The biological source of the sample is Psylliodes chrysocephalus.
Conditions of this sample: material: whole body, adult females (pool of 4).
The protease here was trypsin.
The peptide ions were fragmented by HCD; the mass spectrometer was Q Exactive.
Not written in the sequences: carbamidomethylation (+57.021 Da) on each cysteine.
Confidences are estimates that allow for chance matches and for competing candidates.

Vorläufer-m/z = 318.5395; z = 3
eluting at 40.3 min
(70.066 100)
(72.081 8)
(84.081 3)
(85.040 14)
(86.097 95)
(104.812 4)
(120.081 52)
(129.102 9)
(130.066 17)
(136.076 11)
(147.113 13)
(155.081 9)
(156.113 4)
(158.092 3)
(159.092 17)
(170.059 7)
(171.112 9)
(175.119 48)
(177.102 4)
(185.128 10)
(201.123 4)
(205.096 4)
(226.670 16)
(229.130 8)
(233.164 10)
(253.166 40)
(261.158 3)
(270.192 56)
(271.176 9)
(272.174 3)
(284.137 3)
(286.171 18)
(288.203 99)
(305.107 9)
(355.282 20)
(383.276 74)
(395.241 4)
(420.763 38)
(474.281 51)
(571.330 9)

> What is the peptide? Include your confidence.
IRLPWIR
Match probability: 0.99

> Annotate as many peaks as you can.
70.066  imm P
86.097  imm L/I
158.092  y1-NH3
159.092  imm W
175.119  y1
229.130  y3-NH3^2
253.166  b2-NH3
270.192  b2
271.176  y2-NH3
284.137  int PW
286.171  y4^2
288.203  y2
355.282  a3
383.276  b3
420.763  y6^2
474.281  y3
571.330  y4

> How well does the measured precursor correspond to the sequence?
The theoretical m/z is 318.5396, which gives an error of -0.4 ppm.

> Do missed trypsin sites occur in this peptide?
1 altogether: after R2.

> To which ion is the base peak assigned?
m/z 70.066 is identified as imm P, representing the immonium ion of proline.

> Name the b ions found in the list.
b2 and b3.